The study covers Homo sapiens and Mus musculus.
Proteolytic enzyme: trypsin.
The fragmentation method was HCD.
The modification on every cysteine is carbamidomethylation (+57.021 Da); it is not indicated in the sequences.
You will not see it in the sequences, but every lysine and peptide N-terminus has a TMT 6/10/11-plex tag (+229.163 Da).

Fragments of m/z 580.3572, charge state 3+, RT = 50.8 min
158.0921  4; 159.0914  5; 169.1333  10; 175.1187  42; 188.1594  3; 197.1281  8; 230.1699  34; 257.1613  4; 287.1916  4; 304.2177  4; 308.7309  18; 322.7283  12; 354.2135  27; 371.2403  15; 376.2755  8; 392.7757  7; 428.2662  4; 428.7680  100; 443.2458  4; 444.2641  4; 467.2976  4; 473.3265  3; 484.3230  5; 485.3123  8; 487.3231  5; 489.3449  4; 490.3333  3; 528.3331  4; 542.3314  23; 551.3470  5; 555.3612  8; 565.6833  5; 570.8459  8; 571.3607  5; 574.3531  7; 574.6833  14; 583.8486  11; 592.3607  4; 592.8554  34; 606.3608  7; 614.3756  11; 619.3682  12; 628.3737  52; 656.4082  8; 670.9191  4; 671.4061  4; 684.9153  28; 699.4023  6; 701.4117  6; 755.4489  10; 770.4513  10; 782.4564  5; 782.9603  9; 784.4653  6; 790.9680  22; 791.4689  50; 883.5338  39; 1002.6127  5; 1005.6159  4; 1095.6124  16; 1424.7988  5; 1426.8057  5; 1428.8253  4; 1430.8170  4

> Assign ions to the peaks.
158.0921 y1-NH3, 169.1333 int PV-CO, 175.1187 y1, 197.1281 int PV, 230.1699 intact tag, 257.1613 y2-NH3, 287.1916 b1, 322.7283 b2^2, 354.2135 y3-NH3, 371.2403 y3, 428.7680 b4^2, 467.2976 y4-NH3, 484.3230 y4, 485.3123 b5^2, 542.3314 b6^2, 555.3612 y5, 574.3531 prec-H2O^3, 574.6833 prec-NH3^3, 583.8486 b7-H2O^2, 592.8554 b7^2, 619.3682 b8-H2O^2, 628.3737 b8^2, 656.4082 y6, 684.9153 b9^2, 770.4513 y7, 883.5338 y8, 1095.6124 y10

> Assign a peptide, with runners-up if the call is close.
* GKPDLNTALPVR	0.99

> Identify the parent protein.
Methyl-CpG-binding domain protein 3 (MBD3, O95983, Homo sapiens), residues 91 to 102 (other genes whose proteins hold it: 1).

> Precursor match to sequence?
Since the calculated m/z is 580.3575, the error works out to -0.5 ppm.

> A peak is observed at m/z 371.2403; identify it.
m/z 371.2403 = y3; the last 3 residues (PVR), charge 1+.